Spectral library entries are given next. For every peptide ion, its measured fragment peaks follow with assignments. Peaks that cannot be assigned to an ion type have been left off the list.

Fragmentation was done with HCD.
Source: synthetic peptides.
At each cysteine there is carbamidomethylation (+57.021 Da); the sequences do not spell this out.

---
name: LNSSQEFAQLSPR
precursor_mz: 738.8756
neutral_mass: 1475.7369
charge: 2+
masses: [112.09,120.08,147.08,157.06,174.09,175.07,175.12,184.07,198.09,200.10,200.14,202.08,211.11,216.10,228.13,240.10,242.15,255.14,258.11,272.17,277.12,285.12,297.16,298.14,303.13,315.17,342.18,345.14,347.17,359.20,384.19,385.17,405.18,432.17,454.28,472.29,476.21,492.21,512.25,529.28,582.34,583.32,600.35,654.36,671.38,801.43,818.45,929.48,930.48,947.49,1057.54,1058.53,1075.55,1144.57,1145.56,1162.59,1231.60,1232.60,1249.62,1363.65]
heights: [3,10,4,8,9,4,21,4,3,6,12,19,28,12,58,4,5,31,12,48,3,7,11,8,3,13,12,7,10,58,6,3,5,7,3,36,5,3,3,7,4,6,39,5,75,3,100,11,6,81,5,19,41,3,5,39,4,7,54,6]
label: ["immonium R-17","immonium F","internal SS-28","internal SS-18","internal NS-28","internal SS","y1","internal NS-18","internal SQ-18","internal AQ","a2","internal NS","b2-17","internal SQ","b2","internal QE-18","internal QL","y2-17","internal QE","y2","internal EF","internal SSQ-18","b3-18","b3-17","internal SSQ","b3","y3-17","internal SQE","internal FAQ","y3","b4-18","b4-17","internal QEF","internal SSQE","y4-18","y4","internal QEFA","internal SQEF","b5-18","y9-18^2","y5-18","y5-17","y5","y6-17","y6","y7-17","y7","y8-18","y8-17","y8","y9-18","y9-17","y9","y10-18","y10-17","y10","y11-18","y11-17","y11","y12"]
Est. probability: 99%

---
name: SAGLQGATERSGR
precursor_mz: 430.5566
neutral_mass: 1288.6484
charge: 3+
masses: [101.07,112.09,129.07,131.08,141.07,143.12,158.09,159.08,171.11,173.09,175.12,186.09,198.09,212.10,216.10,230.11,231.10,232.14,238.14,242.15,257.12,299.17,302.14,302.66,319.17,344.67,353.19,356.19,380.19,388.70,408.21,408.70,417.21,458.25,472.24,472.73,475.27,481.24,529.28,537.79,549.27,557.29,557.79,566.30,587.29,601.81,604.31,645.33,688.34,705.36,759.37,816.39,833.42,944.46]
heights: [5,7,4,100,2,47,5,40,12,2,15,5,2,2,30,2,2,4,12,5,2,3,2,3,15,4,6,2,2,8,2,2,52,12,18,45,4,57,2,18,3,5,8,80,13,6,2,3,16,2,8,25,6,7]
label: ["immonium Q","immonium R-17","internal AG","a2","b2-18","internal GL-28","y1-17","b2","internal GL","internal AT","y1","internal QG","b3-18","internal GAT-18","b3","internal GAT","internal TE","y2","y4^2","internal LQ","internal QGA","internal GLQ","y3-17","y5^2","y3","y6-17^2","y6^2","internal GLQG","y7-17^2","y7^2","y8-18^2","y8-17^2","y8^2","y4-17","y9-18^2","y9-17^2","y4","y9^2","y10-17^2","y10^2","b12-18^2","y11-18^2","y11-17^2","y11^2","y5-17","y12^2","y5","parent^2","y6-17","y6","y7-17","y8-17","y8","y9-17"]
Est. probability: 99%

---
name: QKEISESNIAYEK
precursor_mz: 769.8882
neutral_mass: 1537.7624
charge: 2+
masses: [129.10,147.11,239.15,240.13,257.16,258.14,276.15,369.18,386.20,439.22,481.28,482.26,499.29,510.25,569.29,697.35,698.34,705.86,737.38,760.88,761.38,824.41,953.46,1040.49,1082.55,1153.57,1246.60,1282.61]
heights: [4,2,8,9,2,1,3,4,5,5,1,5,2,4,1,2,1,4,1,67,100,5,4,18,1,9,2,15]
label: ["y1-18","y1","b2-18","b2-17","b2","y2-18","y2","b3-17","b3","y3","b4-18","b4-17","b4","y4","b5-17","b6-18","b6-17","y12^2","y6","parent-18^2","parent-17^2","y7","y8","y9","b10-18","y10","b11-17","y11"]
Est. probability: 99%

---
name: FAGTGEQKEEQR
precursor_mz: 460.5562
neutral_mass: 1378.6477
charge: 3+
masses: [120.08,129.07,131.08,141.07,159.08,175.12,187.07,191.12,219.11,240.10,258.11,270.11,286.15,288.12,303.18,315.13,345.14,400.21,400.70,409.21,414.21,416.18,432.22,464.73,493.73,502.24,543.25,543.76,544.25,552.77,561.26,572.27,581.28,607.79,616.80,672.33,689.36,799.40,800.39,817.42,946.46,986.46,1003.48]
heights: [100,1,3,3,6,7,5,21,6,1,2,1,2,2,16,2,2,5,7,1,1,1,9,3,3,7,2,2,3,5,20,4,9,2,5,1,17,2,5,10,3,2,7]
label: ["immonium F","internal AG","internal GT-28","internal GT-18","internal GT","y1","internal GE","a2","b2","internal EQ-18","internal EQ","internal TGE-18","y2-17","internal TGE","y2","internal GEQ","internal GTGE","y6-18^2","y6-17^2","y6^2","y3-18","internal TGEQ","y3","y7-18^2","y8-17^2","y8^2","y4-18","y9-18^2","y9-17^2","y9^2","y4","y10-18^2","y10^2","y11-18^2","y11^2","y5-17","y5","y6-18","y6-17","y6","y7","y8-17","y8"]
Est. probability: 99%